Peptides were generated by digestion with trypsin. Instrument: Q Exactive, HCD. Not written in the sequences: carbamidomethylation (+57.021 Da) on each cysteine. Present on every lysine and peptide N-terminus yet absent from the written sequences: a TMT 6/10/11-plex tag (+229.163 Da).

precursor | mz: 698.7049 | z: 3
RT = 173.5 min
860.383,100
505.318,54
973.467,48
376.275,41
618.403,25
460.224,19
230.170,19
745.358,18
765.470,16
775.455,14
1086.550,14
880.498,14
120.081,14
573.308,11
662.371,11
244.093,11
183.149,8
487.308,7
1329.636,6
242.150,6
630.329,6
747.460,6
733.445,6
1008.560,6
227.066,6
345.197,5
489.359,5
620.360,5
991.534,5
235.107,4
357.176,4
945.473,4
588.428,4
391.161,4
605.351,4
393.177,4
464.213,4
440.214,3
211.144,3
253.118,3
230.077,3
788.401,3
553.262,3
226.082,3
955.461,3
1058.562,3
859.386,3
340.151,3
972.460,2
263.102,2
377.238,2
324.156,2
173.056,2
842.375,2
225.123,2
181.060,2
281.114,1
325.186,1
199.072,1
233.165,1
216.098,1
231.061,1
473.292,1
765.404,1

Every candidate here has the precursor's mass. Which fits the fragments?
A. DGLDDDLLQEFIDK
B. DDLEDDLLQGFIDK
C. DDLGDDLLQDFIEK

The answer is C. Matches among the b and y ions: 9 for A, 4 for B and 15 for C.

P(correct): 0.99
Ions assigned:
* 376.275 = y1 +K
* 505.318 = y2 +E
* 618.403 = y3 +I
* 765.470 = y4 +F
* 880.498 = y5 +D
* 1008.560 = y6 +Q
* 345.197 = b1 +D
* 460.224 = b2 +D
* 573.308 = b3 +L
* 630.329 = b4 +G
* 745.358 = b5 +D
* 860.383 = b6 +D
* 973.467 = b7 +L
* 1086.550 = b8 +L
* 1329.636 = b10 +QD
* 487.308 = y2-H2O
* 747.460 = y4-H2O
* 991.534 = y6-NH3
* 842.375 = b6-H2O
* 955.461 = b7-H2O
* 945.473 = a7
* 1058.562 = a8
* 173.056 = int. GD
* 216.098 = int. QD-CO
* 231.061 = int. DD
* 235.107 = int. DF-CO
* 242.150 = int. LQ
* 244.093 = int. QD
* 263.102 = int. DF
* 357.176 = int. LQD
* 391.161 = int. QDF
* 120.081 = imm(F)
* 230.170 = cleaved tag